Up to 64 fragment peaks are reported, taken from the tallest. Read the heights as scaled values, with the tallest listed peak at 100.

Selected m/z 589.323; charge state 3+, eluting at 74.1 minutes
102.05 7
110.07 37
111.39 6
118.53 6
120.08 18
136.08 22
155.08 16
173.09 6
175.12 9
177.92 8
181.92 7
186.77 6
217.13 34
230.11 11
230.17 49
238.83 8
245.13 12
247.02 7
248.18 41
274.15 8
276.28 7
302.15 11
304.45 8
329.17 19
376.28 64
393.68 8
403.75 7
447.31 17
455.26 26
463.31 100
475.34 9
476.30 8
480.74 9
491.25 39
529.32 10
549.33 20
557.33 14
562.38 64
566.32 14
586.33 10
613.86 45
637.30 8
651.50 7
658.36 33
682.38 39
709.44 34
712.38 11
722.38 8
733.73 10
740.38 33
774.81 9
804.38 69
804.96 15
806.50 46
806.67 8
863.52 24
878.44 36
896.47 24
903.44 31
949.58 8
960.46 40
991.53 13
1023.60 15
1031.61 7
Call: [TMT6plex]-M[Oxidation]NPSEVGPFVSK[TMT6plex] (99%)
Molecular formula: C73[13C]8H130N16[15N]2O23S
Intensity explained: 49%
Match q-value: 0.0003
Neutral mass: 1764.947 Da
Residues whose order the peaks leave open: M1-N2, P3-E5
Peak identities: y_2 (463.31); b_5 (804.38); y_3 (562.38); y_1 (376.28); whole tag (230.17); y_5 (806.50); b_7 (960.46); b_2 (491.25); y_4 (709.44); b_5-CH4SO (740.38); b_6 (903.44); y_6 (863.52); b_7-CH4SO (896.47); imm(F) (120.08); internal GPF (302.15); y_5^2 (403.75); imm(E) (102.05)

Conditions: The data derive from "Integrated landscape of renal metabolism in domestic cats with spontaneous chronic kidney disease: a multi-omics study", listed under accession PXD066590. The sample was sourced from Felis catus. Sample conditions: material: kidney medulla. Digestion: trypsin. Instrument = Orbitrap Fusion Lumos.